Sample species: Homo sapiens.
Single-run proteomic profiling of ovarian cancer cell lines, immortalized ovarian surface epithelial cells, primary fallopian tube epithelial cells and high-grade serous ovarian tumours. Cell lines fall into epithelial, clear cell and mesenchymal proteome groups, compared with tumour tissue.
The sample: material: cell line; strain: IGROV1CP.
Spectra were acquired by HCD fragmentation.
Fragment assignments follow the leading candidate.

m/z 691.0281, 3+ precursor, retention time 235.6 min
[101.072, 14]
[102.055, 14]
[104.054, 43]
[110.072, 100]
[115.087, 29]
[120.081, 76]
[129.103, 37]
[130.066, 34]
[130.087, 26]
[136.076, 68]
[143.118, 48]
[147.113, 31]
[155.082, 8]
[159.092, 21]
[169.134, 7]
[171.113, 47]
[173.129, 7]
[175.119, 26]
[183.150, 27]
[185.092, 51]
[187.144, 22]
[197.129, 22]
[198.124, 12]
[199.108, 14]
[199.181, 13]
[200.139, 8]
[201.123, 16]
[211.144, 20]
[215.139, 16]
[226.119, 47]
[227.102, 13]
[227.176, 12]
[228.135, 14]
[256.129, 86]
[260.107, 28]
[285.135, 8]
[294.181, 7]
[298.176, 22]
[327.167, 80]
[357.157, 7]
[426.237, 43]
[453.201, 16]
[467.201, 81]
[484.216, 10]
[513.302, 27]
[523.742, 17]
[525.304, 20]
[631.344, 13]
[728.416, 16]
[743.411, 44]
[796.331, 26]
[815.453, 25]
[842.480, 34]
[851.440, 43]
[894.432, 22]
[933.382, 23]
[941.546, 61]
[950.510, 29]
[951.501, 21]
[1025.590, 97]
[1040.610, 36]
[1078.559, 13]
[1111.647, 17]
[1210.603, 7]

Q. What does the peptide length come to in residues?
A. It has 17 residues.

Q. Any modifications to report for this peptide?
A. No, there is none to report.

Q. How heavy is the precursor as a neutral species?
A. 2070.062 Da [(m/z − 1.00728) × 3].

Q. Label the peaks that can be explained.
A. 110.072 = imm. H | 1025.590 = y9 | 467.201 = b7^2 | 120.081 = imm. F | 136.076 = imm. Y | 226.119 = b2 | 104.054 = imm. M | 129.103 = y1-18 | 147.113 = y1 | 513.302 = y9^2 | 130.087 = y1-17 | 796.331 = b6 | 815.453 = y7 | 187.144 = y3^2 | 298.176 = internal PLS | 523.742 = b8^2 | 728.416 = y6 | 101.072 = imm. Q | 102.055 = imm. E | 198.124 = a2 | 357.157 = b3

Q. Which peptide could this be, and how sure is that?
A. PQMYEFHLPLSPEELLK, 0.99

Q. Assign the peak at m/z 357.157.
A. Ion b3 is the peak at m/z 357.157: the first 3 residues (PQM), charge 1+.

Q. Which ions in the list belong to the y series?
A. y1, y3, y6, y7 and y9.